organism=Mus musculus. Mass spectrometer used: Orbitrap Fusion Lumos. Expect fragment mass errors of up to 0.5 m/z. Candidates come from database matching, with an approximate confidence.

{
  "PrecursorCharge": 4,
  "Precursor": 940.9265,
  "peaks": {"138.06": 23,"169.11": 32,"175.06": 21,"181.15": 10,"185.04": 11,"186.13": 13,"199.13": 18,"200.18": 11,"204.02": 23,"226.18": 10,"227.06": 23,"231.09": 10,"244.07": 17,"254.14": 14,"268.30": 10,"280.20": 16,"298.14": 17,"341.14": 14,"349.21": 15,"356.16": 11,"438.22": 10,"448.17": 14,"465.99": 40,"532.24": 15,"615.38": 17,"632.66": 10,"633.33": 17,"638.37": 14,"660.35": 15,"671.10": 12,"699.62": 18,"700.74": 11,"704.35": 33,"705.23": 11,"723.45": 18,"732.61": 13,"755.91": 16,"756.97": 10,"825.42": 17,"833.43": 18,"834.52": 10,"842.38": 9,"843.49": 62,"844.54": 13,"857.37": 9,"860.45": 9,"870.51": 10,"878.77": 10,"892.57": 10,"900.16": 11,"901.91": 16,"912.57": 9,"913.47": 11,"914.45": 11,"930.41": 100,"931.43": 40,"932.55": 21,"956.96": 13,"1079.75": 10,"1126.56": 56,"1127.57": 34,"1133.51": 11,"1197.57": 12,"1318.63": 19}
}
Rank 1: not identified